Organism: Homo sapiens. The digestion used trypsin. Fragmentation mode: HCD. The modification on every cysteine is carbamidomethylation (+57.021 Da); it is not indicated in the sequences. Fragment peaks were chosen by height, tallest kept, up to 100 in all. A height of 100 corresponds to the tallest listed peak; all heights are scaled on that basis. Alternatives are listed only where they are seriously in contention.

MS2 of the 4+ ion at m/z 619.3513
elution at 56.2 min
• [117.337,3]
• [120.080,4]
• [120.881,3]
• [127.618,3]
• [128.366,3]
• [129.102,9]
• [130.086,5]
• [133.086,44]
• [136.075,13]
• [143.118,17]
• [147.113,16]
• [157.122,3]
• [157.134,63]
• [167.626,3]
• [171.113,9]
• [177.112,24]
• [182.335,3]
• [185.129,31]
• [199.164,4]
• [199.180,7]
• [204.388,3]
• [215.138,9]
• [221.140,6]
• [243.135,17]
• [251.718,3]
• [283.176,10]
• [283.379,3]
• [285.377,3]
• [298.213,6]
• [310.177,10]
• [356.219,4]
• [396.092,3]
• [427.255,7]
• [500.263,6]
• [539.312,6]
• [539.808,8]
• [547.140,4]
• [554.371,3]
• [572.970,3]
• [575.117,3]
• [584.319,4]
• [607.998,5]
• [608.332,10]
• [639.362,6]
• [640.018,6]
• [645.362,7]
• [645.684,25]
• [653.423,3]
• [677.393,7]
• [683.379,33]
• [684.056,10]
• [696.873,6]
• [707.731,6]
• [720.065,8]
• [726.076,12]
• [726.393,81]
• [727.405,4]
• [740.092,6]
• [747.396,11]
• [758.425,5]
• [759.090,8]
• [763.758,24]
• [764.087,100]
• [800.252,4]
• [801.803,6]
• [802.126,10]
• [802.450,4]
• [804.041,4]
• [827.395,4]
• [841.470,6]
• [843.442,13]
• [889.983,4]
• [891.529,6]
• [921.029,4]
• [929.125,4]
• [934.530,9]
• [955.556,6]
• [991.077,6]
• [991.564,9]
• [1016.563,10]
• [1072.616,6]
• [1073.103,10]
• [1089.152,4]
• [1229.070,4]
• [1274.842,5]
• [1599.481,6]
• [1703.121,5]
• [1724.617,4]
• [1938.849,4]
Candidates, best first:
1. ALIEILATRTNAEIRAINEAYK via the M+1 peak	leaning
2. ALIEILATRTN[Deamidated]AEIRAINEAYK	doubtful
A deamidated peptide is hard to tell from a heavier isotope of the unmodified one.
Observed mass: 2473.376 Da (M+1 peak)
Explained peaks, taking the likeliest candidate: [(129.102, "y1-H2O+"), (130.086, "y1-NH3+"), (136.075, "imm. Y"), (147.113, "y1+"), (157.134, "a2+"), (185.129, "b2+"), (298.213, "b3+"), (310.177, "y2+"), (356.219, "int. LIE"), (427.255, "b4+"), (539.312, "y9++"), (645.362, "y17+++"), (653.423, "b6+"), (763.758, "y20+++"), (764.087, "y20+++ isotope")]